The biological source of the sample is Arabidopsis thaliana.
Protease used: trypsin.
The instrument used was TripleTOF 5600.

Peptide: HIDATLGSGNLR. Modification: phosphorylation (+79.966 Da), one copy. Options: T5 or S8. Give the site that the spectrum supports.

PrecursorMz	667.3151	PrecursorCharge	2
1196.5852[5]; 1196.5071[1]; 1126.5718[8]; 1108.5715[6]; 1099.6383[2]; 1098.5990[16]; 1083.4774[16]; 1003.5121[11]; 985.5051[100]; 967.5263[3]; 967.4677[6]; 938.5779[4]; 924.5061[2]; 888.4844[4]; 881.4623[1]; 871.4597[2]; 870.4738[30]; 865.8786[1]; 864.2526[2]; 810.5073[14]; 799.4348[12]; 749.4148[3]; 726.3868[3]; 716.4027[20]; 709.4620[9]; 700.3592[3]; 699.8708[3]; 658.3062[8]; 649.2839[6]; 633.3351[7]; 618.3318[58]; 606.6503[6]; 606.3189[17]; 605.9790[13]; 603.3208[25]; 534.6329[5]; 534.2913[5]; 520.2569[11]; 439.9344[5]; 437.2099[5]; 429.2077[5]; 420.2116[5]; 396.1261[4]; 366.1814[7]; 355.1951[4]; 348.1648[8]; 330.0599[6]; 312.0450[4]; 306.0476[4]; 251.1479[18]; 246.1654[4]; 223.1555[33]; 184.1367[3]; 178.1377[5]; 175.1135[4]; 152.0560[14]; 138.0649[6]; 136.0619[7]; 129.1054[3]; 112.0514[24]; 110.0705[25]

T5 accounts for y6 at 603.3208 and y7 at 716.4027, which S8 cannot do. The modified residue is T5: HIDAT[Phospho]LGSGNLR.

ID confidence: near certain
Assignments: 110.0705 immonium H, 223.1555 a2, 251.1479 b2, 348.1648 b3-H2O, 366.1814 b3, 437.2099 b4, 520.2569 b5-H3PO4, 603.3208 y6, 618.3318 p-H3PO4++, 633.3351 b6-H3PO4, 658.3062 p-H2O++, 716.4027 y7, 799.4348 y8-H3PO4, 870.4738 y9-H3PO4, 985.5051 y10-H3PO4, 1083.4774 y10, 1098.5990 y11-H3PO4, 1196.5852 y11